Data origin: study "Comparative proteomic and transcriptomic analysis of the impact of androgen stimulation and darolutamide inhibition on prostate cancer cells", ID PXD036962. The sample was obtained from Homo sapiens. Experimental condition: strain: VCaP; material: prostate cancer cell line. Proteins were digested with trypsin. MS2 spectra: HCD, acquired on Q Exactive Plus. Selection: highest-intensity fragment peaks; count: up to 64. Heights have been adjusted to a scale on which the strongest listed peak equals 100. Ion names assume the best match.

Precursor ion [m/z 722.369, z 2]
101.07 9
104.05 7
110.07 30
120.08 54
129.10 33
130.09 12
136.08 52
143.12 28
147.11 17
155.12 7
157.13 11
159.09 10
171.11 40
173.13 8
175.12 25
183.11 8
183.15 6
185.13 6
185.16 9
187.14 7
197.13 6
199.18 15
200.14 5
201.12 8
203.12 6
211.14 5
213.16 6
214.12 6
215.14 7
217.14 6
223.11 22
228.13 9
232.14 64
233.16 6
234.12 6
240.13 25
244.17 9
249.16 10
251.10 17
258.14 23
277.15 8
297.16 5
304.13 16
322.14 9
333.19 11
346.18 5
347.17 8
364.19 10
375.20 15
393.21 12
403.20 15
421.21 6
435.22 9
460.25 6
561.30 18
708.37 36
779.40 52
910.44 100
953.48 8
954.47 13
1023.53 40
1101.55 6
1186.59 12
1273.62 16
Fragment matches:
| m/z | ion |
|---|---|
| 175.12 | y1 |
| 232.14 | y2 |
| 347.17 | y3 |
| 460.25 | y4 |
| 561.30 | y5 |
| 708.37 | y6 |
| 779.40 | y7 |
| 910.44 | y8 |
| 1023.53 | y9 |
| 1186.59 | y10 |
| 1273.62 | y11 |
| 171.11 | b2 |
| 258.14 | b3 |
| 421.21 | b4 |
| 346.18 | y6-NH3 2+ |
| 240.13 | b3-H2O |
| 403.20 | b4-H2O |
| 143.12 | a2 |
| 393.21 | a4 |
| 187.14 | TL-CO internal |
| 197.13 | TL-H2O internal |
| 215.14 | TL internal |
| 223.11 | SY-CO internal |
| 249.16 | YI-CO internal |
| 251.10 | SY internal |
| 277.15 | YI internal |
| 304.13 | ASY-H2O internal |
| 322.14 | ASY internal |
| 364.19 | SYI internal |
| 435.22 | ASYI internal |
| 104.05 | imm. M |
| 120.08 | imm. F |
| 136.08 | imm. Y |
Best candidate: VASYIMAFTLDGR (firm)
Modified residues: none
Chemical formula: C65H102N16O19S
Calculated monoisotopic mass: 1442.7228 Da
Matched intensity: 71%
Source protein: Soluble calcium-activated nucleotidase 1 (CANT1, Q8WVQ1)
Location: 370-382
Observed mass: 1442.723 Da
Stretches of unproven order: V1-A2